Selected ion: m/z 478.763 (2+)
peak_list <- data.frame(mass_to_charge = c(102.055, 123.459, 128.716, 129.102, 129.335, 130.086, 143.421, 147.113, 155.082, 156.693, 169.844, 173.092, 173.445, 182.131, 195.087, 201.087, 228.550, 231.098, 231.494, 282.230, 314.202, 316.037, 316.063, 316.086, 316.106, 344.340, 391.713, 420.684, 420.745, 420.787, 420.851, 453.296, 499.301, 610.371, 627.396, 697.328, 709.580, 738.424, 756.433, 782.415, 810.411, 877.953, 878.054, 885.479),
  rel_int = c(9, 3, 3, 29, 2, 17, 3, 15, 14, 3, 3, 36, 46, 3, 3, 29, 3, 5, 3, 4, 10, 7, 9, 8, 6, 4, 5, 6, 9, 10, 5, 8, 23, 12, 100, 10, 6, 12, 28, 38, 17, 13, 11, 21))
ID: AEEPRGGLK
ID confidence: near certain, 99%
Not ruled out: n/a
PTMs: none; Calculated mass: 955.5087 Da; Cleavages seen: 5 of 8; Protein match: AF4/FMR2 family member 4 (AFF4, Q9UHB7); Position in protein: 575-583; Order taken from the database: P4-G7
Assignments: 102.055 imm E, 129.102 y1-H2O, 130.086 y1-NH3, 147.113 y1, 173.092 a2, 201.087 b2, 314.202 y6++, 610.371 y6-NH3, 627.396 y6, 697.328 b7, 738.424 y7-H2O, 756.433 y7, 782.415 a8, 810.411 b8, 885.479 y8

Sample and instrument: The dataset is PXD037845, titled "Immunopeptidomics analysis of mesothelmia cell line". Species of origin: Homo sapiens. No protease was used to prepare these peptides. The mass spectrometer used for acquisition was Orbitrap Fusion.